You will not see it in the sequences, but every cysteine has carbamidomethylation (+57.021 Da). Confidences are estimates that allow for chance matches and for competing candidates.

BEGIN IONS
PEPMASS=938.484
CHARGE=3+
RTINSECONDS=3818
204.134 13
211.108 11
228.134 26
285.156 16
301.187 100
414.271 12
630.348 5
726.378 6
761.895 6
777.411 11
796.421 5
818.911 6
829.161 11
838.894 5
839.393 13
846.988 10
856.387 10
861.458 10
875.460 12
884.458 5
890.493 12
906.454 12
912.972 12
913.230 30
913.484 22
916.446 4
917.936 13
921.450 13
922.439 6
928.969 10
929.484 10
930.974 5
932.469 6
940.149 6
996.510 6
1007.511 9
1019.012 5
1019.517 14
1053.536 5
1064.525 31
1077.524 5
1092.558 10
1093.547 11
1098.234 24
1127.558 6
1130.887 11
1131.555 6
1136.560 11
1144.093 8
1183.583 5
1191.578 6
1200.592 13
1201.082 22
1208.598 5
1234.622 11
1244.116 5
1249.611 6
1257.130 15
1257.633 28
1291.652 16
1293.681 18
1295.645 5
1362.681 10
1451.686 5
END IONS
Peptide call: VQGLEGPRKDLEEAGGLGTEFSELPGK
Reliability: near certain, 99%
Calculated mass: 2812.4243 Da | Share of listed intensity explained: 54% | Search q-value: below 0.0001 | Source protein: Nestin (NES, P48681) | Species: Homo sapiens | Observed mass: 2812.430 Da
Peak assignments: {"y(2)": 204.134, "b(2)-NH3": 211.108, "b(2)": 228.134, "b(3)": 285.156, "y(3)": 301.187, "y(4)": 414.271, "y(6)": 630.348, "b(13) 2+": 726.378, "b(14) 2+": 761.895, "y(7)": 777.411, "b(16) 2+": 818.911, "b(17) 2+": 875.460, "y(8)": 906.454, "y(18)-NH3 2+": 916.446, "parent-H2O 3+": 932.469, "y(9)": 1007.511, "b(20) 2+": 1019.012, "y(10)": 1064.525, "b(21) 2+": 1092.558, "b(22)-NH3 2+": 1127.558, "y(22) 2+": 1144.093, "b(23)-H2O 2+": 1191.578, "b(23) 2+": 1200.592, "y(23) 2+": 1208.598, "y(12)": 1234.622, "b(24) 2+": 1257.130, "b(24) 2+ isotope": 1257.633, "y(13)": 1291.652, "y(14)": 1362.681}

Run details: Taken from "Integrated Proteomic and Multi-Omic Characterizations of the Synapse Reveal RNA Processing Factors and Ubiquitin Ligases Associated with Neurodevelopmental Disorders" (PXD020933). Organisms in this study: Homo sapiens and Mus musculus. Sample details: strain: hiPSC-derived induced neurons; material: induced neurons; time: 3 weeks; extract: postsynaptic density fraction. Proteins were digested with trypsin. Tandem mass spectra were obtained on Q Exactive by means of HCD fragmentation.